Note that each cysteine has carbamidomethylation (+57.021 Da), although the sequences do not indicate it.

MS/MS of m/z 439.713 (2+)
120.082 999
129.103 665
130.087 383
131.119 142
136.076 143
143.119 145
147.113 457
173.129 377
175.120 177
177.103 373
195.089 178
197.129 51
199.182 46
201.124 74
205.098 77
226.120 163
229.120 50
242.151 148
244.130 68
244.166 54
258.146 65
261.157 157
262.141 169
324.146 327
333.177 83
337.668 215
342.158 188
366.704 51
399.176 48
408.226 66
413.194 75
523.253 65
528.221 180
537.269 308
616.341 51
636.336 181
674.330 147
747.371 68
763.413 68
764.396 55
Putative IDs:
* GFHGFADK	99%
Modified residues: none
Elemental formula: C41H55N11O11
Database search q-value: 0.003
Specificity: one end was not made by the enzyme
Residues whose order the peaks leave open: G1-F2
Fragment annotation: 120.082: F immonium; 129.103: y1-18; 130.087: y1-17; 147.113: y1; 177.103: a2; 195.089: internal HG; 205.098: b2; 244.130: y2-18; 262.141: y2; 324.146: b3-18; 333.177: y3; 337.668: y6^2; 342.158: b3; 399.176: b4; 413.194: internal HGFA; 537.269: y5; 674.330: y6

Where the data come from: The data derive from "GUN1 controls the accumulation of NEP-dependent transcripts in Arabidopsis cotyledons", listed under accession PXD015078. The sample under study is from Arabidopsis thaliana. The protease used was trypsin. Instrument for these spectra: Q Exactive.